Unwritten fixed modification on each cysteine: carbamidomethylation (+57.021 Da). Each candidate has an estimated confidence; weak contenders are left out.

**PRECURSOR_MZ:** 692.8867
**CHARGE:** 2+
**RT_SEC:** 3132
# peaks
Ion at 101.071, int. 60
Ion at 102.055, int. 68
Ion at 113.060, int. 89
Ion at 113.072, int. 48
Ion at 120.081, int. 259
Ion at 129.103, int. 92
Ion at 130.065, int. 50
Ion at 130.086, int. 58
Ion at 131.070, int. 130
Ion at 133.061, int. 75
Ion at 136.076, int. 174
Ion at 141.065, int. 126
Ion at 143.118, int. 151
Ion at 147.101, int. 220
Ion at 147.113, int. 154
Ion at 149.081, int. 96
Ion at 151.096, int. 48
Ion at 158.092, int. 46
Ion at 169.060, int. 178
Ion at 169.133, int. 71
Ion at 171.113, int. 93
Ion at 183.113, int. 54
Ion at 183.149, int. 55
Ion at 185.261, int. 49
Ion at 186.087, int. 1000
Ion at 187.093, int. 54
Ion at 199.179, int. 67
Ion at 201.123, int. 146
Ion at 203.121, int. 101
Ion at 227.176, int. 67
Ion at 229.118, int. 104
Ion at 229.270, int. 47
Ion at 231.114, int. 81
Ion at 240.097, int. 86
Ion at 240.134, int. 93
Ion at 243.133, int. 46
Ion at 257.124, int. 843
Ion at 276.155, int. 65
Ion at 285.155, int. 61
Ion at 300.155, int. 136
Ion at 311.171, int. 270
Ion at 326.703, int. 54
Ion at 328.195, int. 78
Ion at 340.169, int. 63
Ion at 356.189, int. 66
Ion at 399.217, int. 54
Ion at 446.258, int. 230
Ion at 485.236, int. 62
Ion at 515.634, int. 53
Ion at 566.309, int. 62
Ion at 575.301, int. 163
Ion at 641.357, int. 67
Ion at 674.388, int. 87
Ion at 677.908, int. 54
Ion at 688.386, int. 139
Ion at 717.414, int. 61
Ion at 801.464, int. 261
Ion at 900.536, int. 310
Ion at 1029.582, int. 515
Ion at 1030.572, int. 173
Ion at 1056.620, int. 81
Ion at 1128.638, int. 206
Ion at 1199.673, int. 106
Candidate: ANAVEVLLEGLEK [secure, 99%]
Modifications: none
Precursor mass error: -1.5 ppm
Neutral mass: 1383.759 Da
Residues the ladder does not order: A1-N2, G10-L11
Peaks accounted for:
ion	m/z
y1	147.113
y2	276.155
y4	446.258
y5	575.301
y6	688.386
y7	801.464
y8	900.536
y9	1029.582
y10	1128.638
y11	1199.673
b2	186.087
b3	257.124
b4	356.189
b5	485.236
y1-18	129.103
y1-17	130.086
b2-17	169.060
b3-17	240.097
a2	158.092
a4	328.195
int(AV-28)	143.118
int(AV)	171.113
int(LL-28)	199.179
int(VE-28)	201.123
int(LL)	227.176
int(VE)	229.118
int(LE)	243.133
int(NAV)	285.155
int(AVE)	300.155
Imm-E	102.055
b2 isotope	187.093

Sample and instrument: Protein cleavage by trypsin. Fragmentation by HCD; spectra measured on Q Exactive HF.